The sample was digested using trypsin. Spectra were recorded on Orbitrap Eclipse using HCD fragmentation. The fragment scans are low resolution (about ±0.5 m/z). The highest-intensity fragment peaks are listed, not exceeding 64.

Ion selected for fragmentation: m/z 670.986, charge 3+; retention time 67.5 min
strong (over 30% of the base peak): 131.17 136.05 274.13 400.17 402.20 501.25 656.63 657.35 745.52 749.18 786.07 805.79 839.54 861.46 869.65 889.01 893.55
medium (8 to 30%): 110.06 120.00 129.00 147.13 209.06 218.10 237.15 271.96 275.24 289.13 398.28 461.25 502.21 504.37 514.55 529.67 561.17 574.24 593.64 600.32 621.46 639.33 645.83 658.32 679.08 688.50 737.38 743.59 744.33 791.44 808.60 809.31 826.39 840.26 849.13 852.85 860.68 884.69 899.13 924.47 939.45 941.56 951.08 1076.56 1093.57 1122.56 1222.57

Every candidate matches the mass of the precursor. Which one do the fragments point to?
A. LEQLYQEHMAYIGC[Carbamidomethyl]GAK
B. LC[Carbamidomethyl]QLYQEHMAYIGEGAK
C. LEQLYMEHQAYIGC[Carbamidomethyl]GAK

Choose B, LC[Carbamidomethyl]QLYQEHMAYIGEGAK.

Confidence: near certain, 99%
Peak annotations: 110.06 immonium H, 136.05 immonium Y, 147.13 y1, 218.10 y2, 274.13 b2, 402.20 b3, 461.25 y5, 574.24 y6, 737.38 y7, 749.18 y13^2+, 805.79 y14^2+, 808.60 y8, 869.65 y15^2+, 939.45 y9, 1076.56 y10